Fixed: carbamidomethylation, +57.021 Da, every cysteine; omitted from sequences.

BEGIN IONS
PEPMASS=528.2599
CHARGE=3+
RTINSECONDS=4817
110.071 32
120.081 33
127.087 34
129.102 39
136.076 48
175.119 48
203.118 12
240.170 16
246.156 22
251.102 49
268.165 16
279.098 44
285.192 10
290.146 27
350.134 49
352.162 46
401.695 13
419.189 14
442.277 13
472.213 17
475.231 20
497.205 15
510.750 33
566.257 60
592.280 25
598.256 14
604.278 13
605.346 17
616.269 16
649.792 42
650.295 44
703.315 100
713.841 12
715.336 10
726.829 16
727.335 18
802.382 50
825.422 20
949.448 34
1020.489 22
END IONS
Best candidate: (carb)-LKDYAFVHFEDR [99%]
Modifications: carbamylation on the N-terminus; Error: +0.2 ppm; Explained intensity: 79%; Bonds covered: 11 of 11; Precursor neutral mass: 1581.758 Da
Interpreted peaks: 110.07 immonium H, 120.08 immonium F, 129.10 a1, 136.08 immonium Y, 175.12 y1, 251.10 int. DY-28, 268.17 b2-17, 279.10 int. DY, 285.19 b2, 290.15 y2, 350.13 int. DYA, 352.16 y5^2, 401.70 y6^2, 419.19 y3, 475.23 y7^2, 497.21 int. DYAF, 510.75 y8^2, 566.26 y4, 592.28 y9^2, 649.79 y10^2, 650.30 y10^2 M+1, 703.32 y5, 713.84 y11^2, 802.38 y6, 949.45 y7, 1020.49 y8

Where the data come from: Sample from Homo sapiens. The sample: strain: LoVo. Cleavage enzyme: trypsin. Peptides were fragmented with HCD.